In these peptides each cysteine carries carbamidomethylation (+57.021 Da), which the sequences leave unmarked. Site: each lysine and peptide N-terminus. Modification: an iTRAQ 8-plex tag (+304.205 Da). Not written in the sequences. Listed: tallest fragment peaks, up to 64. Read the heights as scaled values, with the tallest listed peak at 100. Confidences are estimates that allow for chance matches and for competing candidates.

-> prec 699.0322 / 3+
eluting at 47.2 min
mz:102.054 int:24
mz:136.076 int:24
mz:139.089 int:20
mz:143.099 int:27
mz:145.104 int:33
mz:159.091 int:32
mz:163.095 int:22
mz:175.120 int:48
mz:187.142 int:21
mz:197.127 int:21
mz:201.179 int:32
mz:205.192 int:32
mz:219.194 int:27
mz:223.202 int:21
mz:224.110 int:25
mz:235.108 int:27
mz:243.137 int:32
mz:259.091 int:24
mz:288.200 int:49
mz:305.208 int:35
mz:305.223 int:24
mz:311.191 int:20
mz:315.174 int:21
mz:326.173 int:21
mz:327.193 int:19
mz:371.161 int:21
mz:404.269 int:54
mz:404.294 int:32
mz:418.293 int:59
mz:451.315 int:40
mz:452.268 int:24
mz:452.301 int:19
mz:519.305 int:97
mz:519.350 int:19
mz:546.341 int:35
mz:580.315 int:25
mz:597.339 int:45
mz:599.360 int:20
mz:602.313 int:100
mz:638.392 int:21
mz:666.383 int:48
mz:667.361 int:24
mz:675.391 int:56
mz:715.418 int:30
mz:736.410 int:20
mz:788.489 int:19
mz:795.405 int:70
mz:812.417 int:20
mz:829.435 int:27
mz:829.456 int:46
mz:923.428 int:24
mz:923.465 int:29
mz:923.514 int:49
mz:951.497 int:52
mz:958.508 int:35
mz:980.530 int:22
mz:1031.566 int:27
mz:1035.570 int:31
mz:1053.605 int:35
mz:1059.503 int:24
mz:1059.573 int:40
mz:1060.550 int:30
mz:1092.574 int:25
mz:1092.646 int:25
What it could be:
#1 VDFEQLTENLGQLER, 0.99
Modified residues: only the fixed ones | Molecular formula: C84[13C]7H147N24[15N]O31 | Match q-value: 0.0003 | Species: Felis catus | Observed mass: 2094.075 Da | Order taken from the database: V1-D2, L6-T7, L10-E14
Fragment matches:
mz:102.054 int:24 "E immonium"
mz:136.076 int:24 "unknown"
mz:139.089 int:20 "unknown"
mz:143.099 int:27 "unknown"
mz:145.104 int:33 "unknown"
mz:159.091 int:32 "unknown"
mz:163.095 int:22 "unknown"
mz:175.120 int:48 "y1"
mz:187.142 int:21 "unknown"
mz:197.127 int:21 "unknown"
mz:201.179 int:32 "unknown"
mz:205.192 int:32 "unknown"
mz:219.194 int:27 "unknown"
mz:223.202 int:21 "unknown"
mz:224.110 int:25 "unknown"
mz:235.108 int:27 "unknown"
mz:243.137 int:32 "unknown"
mz:259.091 int:24 "unknown"
mz:288.200 int:49 "unknown"
mz:305.208 int:35 "unknown"
mz:305.223 int:24 "unknown"
mz:311.191 int:20 "unknown"
mz:315.174 int:21 "unknown"
mz:326.173 int:21 "unknown"
mz:327.193 int:19 "unknown"
mz:371.161 int:21 "unknown"
mz:404.269 int:54 "unknown"
mz:404.294 int:32 "unknown"
mz:418.293 int:59 "unknown"
mz:451.315 int:40 "unknown"
mz:452.268 int:24 "unknown"
mz:452.301 int:19 "unknown"
mz:519.305 int:97 "b2"
mz:519.350 int:19 "unknown"
mz:546.341 int:35 "unknown"
mz:580.315 int:25 "unknown"
mz:597.339 int:45 "unknown"
mz:599.360 int:20 "unknown"
mz:602.313 int:100 "unknown"
mz:638.392 int:21 "a3"
mz:666.383 int:48 "b3"
mz:667.361 int:24 "unknown"
mz:675.391 int:56 "unknown"
mz:715.418 int:30 "y6"
mz:736.410 int:20 "unknown"
mz:788.489 int:19 "unknown"
mz:795.405 int:70 "b4"
mz:812.417 int:20 "y7-NH3"
mz:829.435 int:27 "unknown"
mz:829.456 int:46 "y7"
mz:923.428 int:24 "unknown"
mz:923.465 int:29 "b5"
mz:923.514 int:49 "unknown"
mz:951.497 int:52 "unknown"
mz:958.508 int:35 "y8"
mz:980.530 int:22 "unknown"
mz:1031.566 int:27 "unknown"
mz:1035.570 int:31 "unknown"
mz:1053.605 int:35 "unknown"
mz:1059.503 int:24 "unknown"
mz:1059.573 int:40 "unknown"
mz:1060.550 int:30 "unknown"
mz:1092.574 int:25 "unknown"
mz:1092.646 int:25 "unknown"

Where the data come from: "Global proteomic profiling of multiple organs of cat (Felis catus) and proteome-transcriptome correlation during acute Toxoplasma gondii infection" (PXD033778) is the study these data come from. The sample under study is from Felis catus. Recorded for this sample: time: 7 days post-infection. Digestion was done with trypsin. Data were collected on TripleTOF 5600.